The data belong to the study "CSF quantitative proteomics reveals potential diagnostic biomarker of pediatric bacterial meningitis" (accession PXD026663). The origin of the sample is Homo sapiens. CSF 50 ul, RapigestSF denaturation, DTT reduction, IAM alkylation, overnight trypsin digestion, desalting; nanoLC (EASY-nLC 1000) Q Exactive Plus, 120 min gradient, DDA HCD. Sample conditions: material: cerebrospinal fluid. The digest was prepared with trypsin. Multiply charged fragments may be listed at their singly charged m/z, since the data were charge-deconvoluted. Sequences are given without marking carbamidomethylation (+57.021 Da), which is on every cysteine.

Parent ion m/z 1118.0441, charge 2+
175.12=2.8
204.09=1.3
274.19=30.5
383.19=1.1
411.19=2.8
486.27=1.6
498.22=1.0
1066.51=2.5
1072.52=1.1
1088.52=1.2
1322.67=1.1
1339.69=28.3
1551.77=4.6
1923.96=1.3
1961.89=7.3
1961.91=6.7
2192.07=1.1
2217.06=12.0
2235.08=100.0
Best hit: (pyro)-QAEVSSVPDHLTSCVRPDVR
Estimated confidence: 90%
PTMs: cyclisation to pyroglutamate on the N-terminus
Formula: C93H151N29O33S
Precursor mass error: -0.6 ppm
Matched intensity: 88%
Backbone bonds with an ion: 8 of 19
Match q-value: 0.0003
From protein: Autotaxin (ENPP2, Q13822)
Position in protein: 639-658
Matched peaks: 175.12 -> y1 +R; 274.19 -> y2 +V; 486.27 -> y4 +PD; 1339.69 -> y11; 1551.77 -> y13 +PD; 1923.96 -> y17; 411.19 -> b4; 498.22 -> b5 +S; 1961.91 -> b18; 1072.52 -> y9-NH3; 1322.67 -> y11-NH3; 383.19 -> a4; 2235.08 -> precursor